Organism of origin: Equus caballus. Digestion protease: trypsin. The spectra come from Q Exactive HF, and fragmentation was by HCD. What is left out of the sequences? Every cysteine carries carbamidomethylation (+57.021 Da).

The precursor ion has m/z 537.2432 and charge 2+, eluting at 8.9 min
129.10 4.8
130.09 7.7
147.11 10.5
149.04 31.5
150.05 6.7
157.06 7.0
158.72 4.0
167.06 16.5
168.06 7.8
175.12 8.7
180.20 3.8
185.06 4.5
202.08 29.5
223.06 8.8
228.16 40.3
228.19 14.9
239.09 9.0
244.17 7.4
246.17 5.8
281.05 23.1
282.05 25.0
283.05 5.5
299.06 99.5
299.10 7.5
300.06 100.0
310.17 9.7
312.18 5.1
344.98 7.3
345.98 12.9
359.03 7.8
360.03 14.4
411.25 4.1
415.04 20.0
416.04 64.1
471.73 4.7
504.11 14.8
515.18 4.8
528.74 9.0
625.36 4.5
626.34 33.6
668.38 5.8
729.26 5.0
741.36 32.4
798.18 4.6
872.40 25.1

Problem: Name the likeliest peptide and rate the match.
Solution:
  SNMDGSAVHR (secure, 99%)

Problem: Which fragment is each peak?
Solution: 175.12 [y1]; 312.18 [y2]; 411.25 [y3]; 626.34 [y6]; 741.36 [y7]; 872.40 [y8]; 202.08 [b2]; 185.06 [b2-NH3]; 528.74 [prec-NH3++]

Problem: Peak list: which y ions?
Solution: y1, y2, y3, y6, y7 and y8.

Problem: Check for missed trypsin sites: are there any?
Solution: It has none.